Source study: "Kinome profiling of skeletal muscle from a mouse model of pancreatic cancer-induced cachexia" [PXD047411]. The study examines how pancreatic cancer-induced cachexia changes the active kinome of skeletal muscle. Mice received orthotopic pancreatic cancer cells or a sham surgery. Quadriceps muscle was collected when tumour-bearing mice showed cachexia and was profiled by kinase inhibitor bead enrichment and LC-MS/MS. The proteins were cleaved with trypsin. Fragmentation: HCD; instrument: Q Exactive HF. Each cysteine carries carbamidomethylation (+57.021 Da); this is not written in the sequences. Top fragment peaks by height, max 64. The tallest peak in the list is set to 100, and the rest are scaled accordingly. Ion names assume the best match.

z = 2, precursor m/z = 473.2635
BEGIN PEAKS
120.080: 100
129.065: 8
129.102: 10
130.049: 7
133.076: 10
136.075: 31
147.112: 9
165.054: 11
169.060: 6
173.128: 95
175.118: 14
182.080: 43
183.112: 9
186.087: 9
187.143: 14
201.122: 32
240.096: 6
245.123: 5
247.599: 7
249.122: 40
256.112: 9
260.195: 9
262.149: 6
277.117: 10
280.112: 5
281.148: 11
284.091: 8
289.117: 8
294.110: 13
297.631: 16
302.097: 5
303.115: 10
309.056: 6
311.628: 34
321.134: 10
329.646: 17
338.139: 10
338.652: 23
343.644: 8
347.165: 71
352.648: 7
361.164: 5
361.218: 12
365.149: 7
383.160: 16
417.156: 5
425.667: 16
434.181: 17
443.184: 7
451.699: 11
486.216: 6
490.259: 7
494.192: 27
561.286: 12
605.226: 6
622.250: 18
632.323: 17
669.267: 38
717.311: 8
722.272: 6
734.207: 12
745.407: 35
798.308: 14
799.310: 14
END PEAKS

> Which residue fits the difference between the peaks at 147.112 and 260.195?
The two peaks differ by 113.083; this matches leucine or isoleucine (L/I), residue mass 113.084.

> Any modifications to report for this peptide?
Modifications to report: none.

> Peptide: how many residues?
Number of residues: 9.

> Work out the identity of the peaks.
y1-H2O at 129.102, y1 at 147.112, a2 at 173.128, b2-H2O at 183.112, b2 at 201.122, y2 at 260.195, y5^2 at 281.148, int(GED) at 302.097, y5 at 561.286, y6 at 632.323, y7 at 745.407

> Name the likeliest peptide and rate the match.
TVLAGEDLK (99%)

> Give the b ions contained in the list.
b2.

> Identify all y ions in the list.
y1, y2, y5, y6 and y7.

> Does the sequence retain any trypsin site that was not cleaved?
There are none.